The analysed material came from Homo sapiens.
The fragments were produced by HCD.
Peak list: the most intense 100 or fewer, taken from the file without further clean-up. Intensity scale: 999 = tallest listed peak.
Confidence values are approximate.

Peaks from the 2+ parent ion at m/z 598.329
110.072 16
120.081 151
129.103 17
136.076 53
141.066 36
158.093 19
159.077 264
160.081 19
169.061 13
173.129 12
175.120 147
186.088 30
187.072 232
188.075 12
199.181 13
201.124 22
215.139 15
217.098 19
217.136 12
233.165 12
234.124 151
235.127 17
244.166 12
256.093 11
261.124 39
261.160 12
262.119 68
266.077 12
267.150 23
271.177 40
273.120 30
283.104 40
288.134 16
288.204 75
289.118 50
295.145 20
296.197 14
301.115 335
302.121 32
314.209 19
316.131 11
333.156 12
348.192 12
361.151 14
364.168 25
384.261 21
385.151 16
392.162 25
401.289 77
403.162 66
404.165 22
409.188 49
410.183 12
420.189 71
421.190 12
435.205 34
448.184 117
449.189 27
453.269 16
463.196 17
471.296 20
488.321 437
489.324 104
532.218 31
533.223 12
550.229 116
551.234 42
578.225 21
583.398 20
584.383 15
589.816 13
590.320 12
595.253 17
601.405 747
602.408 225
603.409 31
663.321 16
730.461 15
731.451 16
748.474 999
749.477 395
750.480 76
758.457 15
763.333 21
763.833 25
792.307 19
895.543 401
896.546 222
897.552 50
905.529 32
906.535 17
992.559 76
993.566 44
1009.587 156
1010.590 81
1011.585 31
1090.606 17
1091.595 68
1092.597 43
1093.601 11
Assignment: DANFFLSLIR
Assignment confidence: 99%
Mods: none
Elemental formula: C56H86N14O15
Calculated mass: 1194.6397 Da
Protein match: Carbohydrate sulfotransferase 8 (CHST8, Q9H2A9)
Residues: 354-363
Protein's organism: Homo sapiens
Order taken from the database: D1-A2
Fragment assignments:
| m/z | ion |
|---|---|
| 175.120 | y1 |
| 288.204 | y2 |
| 401.289 | y3 |
| 488.321 | y4 |
| 601.405 | y5 |
| 748.474 | y6 |
| 895.543 | y7 |
| 1009.587 | y8 |
| 187.072 | b2 |
| 301.115 | b3 |
| 448.184 | b4 |
| 595.253 | b5 |
| 158.093 | y1-NH3 |
| 271.177 | y2-NH3 |
| 384.261 | y3-NH3 |
| 471.296 | y4-NH3 |
| 583.398 | y5-H2O |
| 584.383 | y5-NH3 |
| 730.461 | y6-H2O |
| 731.451 | y6-NH3 |
| 992.559 | y8-NH3 |
| 169.061 | b2-H2O |
| 283.104 | b3-H2O |
| 578.225 | b5-NH3 |
| 159.077 | a2 |
| 273.120 | a3 |
| 420.189 | a4 |
| 589.816 | parent-NH3++ |
| 173.129 | internal LS-CO |
| 186.088 | internal AN |
| 201.124 | internal LS |
| 233.165 | internal FL-CO |
| 234.124 | internal NF-CO |
| 261.160 | internal FL |
| 262.119 | internal NF |
| 267.150 | internal FF-CO |
| 295.145 | internal FF |
| 296.197 | internal LSL-H2O |
| 314.209 | internal LSL |
| 333.156 | internal ANF |
| 348.192 | internal FLS |
| 409.188 | internal NFF |
| 120.081 | immonium F |
| 160.081 | a2 iso1 |
| 188.075 | b2 iso1 |
| 235.127 | internal NF-CO iso1 |
| 302.121 | b3 iso1 |
| 421.190 | a4 iso1 |
| 449.189 | b4 iso1 |
| 489.324 | y4 iso1 |
| 590.320 | parent-NH3++ iso1 |
| 602.408 | y5 iso1 |
| 603.409 | y5 iso2 |
| 749.477 | y6 iso1 |
| 750.480 | y6 iso2 |
| 896.546 | y7 iso1 |
| 897.552 | y7 iso2 |
| 993.566 | y8-NH3 iso1 |
| 1010.590 | y8 iso1 |
| 1011.585 | y8 iso2 |